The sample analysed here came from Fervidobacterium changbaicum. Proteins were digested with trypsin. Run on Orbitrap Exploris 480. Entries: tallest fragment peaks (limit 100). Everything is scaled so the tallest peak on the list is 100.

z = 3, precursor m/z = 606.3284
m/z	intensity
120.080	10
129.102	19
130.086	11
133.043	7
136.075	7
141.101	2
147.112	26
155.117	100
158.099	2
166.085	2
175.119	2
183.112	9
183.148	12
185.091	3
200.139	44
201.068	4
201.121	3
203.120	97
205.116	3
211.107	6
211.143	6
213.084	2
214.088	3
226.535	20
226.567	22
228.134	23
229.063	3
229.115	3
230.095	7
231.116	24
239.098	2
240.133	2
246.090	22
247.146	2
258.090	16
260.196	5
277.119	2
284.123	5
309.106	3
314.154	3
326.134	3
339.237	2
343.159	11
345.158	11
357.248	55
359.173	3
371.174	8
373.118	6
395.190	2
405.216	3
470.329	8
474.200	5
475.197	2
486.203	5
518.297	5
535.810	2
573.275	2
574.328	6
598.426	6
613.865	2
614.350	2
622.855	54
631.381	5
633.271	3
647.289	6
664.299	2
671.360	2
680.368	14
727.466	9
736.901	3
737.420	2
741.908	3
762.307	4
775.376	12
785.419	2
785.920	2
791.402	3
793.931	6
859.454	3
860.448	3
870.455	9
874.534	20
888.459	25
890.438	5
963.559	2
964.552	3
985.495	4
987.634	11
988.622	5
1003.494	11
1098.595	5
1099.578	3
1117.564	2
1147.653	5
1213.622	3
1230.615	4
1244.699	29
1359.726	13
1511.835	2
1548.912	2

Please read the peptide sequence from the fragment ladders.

The precursor ion (m/z 606.3284, charge 3+) has a neutral mass of 1815.963 Da.

Reading from the C-terminal end, the y series starts at water plus a proton (19.018):
y1 147.112: +128.094 = K
y2 260.196: +113.084 = L/I
y3 357.248: +97.052 = P
y4 470.329: +113.081 = L/I
y5 598.426: +128.097 = K
y6 727.466: +129.040 = E
y7 874.534: +147.068 = F
y9 1147.653: +273.119 = a gap consistent with C(+57.02) + L/I, or S + W
y10 1244.699: +97.046 = P
y11 1359.726: +115.027 = D
Remaining mass between the last y ion and MH+: 457.24 = a gap that this step does not resolve

Reading the b ions from the N-terminus, with a proton (1.007) as the start:
b2 231.116: +230.109 = a gap consistent with E + T, or M + V
b3 345.158: +114.042 = N
b5 573.275: +228.117 = a gap consistent with D + L/I, or E + V

Given the precursor mass, the b ion at 345.158 and the y ion at 1359.726 break bonds that are 113.09 apart: L/I

The steps fix <230.109>NLDP<273.119>FEKLPLK, where a mass stands for residues that they leave open. Mass does not tell L from I, so L stands for either.

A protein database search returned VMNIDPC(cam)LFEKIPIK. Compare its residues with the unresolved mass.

The gap of 230.109 is VM, calculated 230.109.
The gap of 273.119 is C(cam)L, calculated 273.115.
Total: 1815.963 Da calculated, 1815.963 Da from the precursor.

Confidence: 0.99
Fragment matches:
y1 +K: 147.112
y2 +I: 260.196
y3 +P: 357.248
y4 +I: 470.329
y5 +K: 598.426
y6 +E: 727.466
y7 +F: 874.534
y9 +C(cam)L: 1147.653
y9^2: 574.328
y10 +P: 1244.699
y10^2: 622.855
y11 +D: 1359.726
y11^2: 680.368
y12^2 +I: 736.901
y13^2 +N: 793.931
y14^2 +M: 859.454
b2 +VM: 231.116
b3 +N: 345.158
b5 +ID: 573.275
y1-H2O: 129.102
y1-NH3: 130.086
y3-H2O: 339.237
y10-NH3^2: 614.350
y11-H2O^2: 671.360
y13-NH3^2: 785.419
a2: 203.120
internal IP-CO: 183.148
internal DP-CO: 185.091
internal NI-CO: 200.139
internal ID-CO: 201.121
internal IP: 211.143
internal DP: 213.084
internal NI: 228.134
internal ID: 229.115
internal PC(cam)-CO: 230.095
internal MN: 246.090
internal PC(cam): 258.090
internal FE: 277.119
internal NID: 343.159
internal MNI: 359.173
internal PC(cam)L: 371.174
internal DPC(cam): 373.118
internal MNID: 474.200
internal IDPC(cam): 486.203
internal LFEK: 518.297
internal PC(cam)LFEK: 775.376
immonium F: 120.080
immonium C(cam): 133.043
y13-NH3^2 iso1: 785.920